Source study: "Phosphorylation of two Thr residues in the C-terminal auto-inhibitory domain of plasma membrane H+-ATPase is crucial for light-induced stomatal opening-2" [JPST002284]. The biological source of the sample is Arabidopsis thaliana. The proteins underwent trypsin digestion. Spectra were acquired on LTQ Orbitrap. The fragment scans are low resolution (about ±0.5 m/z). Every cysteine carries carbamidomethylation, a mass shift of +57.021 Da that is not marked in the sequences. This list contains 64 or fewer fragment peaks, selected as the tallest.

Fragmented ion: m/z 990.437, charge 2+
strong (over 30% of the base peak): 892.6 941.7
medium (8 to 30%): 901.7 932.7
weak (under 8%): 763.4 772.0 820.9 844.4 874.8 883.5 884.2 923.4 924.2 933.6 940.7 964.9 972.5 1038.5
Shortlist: {"LKDLS[+79.9663]ASQDS[+79.9663]TKEELR": 0.35, "LKDLSAS[+79.9663]QDS[+79.9663]TKEELR": 0.25, "LKDLS[+79.9663]ASQDST[+79.9663]KEELR": 0.15, "LKDLSAS[+79.9663]QDST[+79.9663]KEELR": 0.10}
Localization is not certain.
Neutral mass: 1978.859 Da
Labelled peaks under the best match: 1038.5 b9; 844.4 y7-H3PO4; 940.7 b9-H3PO4; 941.7 prec-H3PO4^2+